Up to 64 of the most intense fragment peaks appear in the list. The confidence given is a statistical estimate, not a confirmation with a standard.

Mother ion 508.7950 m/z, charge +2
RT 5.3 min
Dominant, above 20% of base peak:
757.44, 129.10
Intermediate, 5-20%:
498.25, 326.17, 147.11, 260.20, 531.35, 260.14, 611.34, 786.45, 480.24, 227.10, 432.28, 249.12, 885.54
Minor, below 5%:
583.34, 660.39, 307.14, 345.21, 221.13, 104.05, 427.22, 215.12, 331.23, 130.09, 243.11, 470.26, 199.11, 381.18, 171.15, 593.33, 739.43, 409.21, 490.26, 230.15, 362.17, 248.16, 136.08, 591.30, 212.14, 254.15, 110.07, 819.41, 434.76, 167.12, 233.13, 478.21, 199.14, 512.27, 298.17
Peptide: MKPEVTALK
Posterior probability: 99%
Alternative assignments: none close
Theoretical neutral mass: 1015.5736 Da; Bonds covered: 8 of 8; Measured neutral mass: 1015.575 Da; Stretches of unproven order: none
Peak annotations: 147.11 y1+ +K, 260.20 y2+ +L, 331.23 y3+ +A, 432.28 y4+ +T, 531.35 y5+ +V, 660.39 y6+ +E, 757.44 y7+ +P, 885.54 y8+ +K, 260.14 b2+ +MK, 129.10 y1-H2O+, 130.09 y1-NH3+, 739.43 y7-H2O+, 434.76 y8-NH3++, 243.11 b2-NH3+, 199.11 int(PE-CO), 227.10 int(PE), 326.17 int(PEV), 427.22 int(PEVT), 498.25 int(PEVTA), 611.34 int(PEVTAL), 104.05 immonium M

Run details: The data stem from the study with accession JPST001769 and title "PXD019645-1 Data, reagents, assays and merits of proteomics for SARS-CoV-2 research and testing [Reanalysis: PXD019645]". The protease here was trypsin. Instrument used: Orbitrap Fusion Lumos.